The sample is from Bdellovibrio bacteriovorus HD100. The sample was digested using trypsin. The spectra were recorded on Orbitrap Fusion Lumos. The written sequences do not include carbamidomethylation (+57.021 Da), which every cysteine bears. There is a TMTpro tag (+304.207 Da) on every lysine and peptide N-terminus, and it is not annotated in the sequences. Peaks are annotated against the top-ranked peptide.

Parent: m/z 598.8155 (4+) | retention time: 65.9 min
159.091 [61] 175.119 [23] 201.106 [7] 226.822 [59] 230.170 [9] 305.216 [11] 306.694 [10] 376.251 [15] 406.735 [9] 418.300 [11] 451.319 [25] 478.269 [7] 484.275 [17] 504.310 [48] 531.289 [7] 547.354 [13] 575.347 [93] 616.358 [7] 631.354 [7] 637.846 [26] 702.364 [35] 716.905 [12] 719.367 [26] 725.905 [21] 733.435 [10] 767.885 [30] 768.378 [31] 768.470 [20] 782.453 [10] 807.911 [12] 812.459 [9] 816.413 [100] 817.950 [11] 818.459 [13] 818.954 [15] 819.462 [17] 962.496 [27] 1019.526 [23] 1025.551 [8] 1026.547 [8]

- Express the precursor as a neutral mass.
  2391.233 Da [(m/z − 1.00728) × 4].

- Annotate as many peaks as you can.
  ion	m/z
y1+	175.12
y8+	962.50
y11++	637.85
y12++	702.36
y13++	767.89
y14++	816.41
b1+	376.25
b2+	504.31
b3+	575.35
a3+	547.35
imm W	159.09
whole tag	305.22

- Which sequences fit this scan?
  {"AQAWPMEGVRPPAWQAHR": 0.99}

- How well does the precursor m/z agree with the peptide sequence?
  Calculated m/z 598.8159 implies an error of -0.6 ppm.